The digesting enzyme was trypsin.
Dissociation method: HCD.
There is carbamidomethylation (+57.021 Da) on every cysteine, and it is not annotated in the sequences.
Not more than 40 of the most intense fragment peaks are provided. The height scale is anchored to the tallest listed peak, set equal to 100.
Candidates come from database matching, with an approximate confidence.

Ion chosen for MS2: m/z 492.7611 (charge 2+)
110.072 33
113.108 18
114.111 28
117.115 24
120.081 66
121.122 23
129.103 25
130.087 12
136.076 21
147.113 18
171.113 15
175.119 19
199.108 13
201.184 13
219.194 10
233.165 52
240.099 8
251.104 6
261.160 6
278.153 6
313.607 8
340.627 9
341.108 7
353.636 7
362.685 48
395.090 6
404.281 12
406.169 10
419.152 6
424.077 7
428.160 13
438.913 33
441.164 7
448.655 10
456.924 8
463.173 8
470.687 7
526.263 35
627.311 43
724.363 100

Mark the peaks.
120.081 is Imm-F, 136.076 is Imm-Y, 171.113 is internal PT-CO, 175.119 is y1, 199.108 is internal PT, 233.165 is a2, 261.160 is b2, 362.685 is y6 2+, 526.263 is y4, 627.311 is y5, 724.363 is y6

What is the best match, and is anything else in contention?
FIPTYTSR
Certainty: 0.95

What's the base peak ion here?
The identity of the m/z 724.363 peak is y6: the last 6 residues (PTYTSR), charge 1+.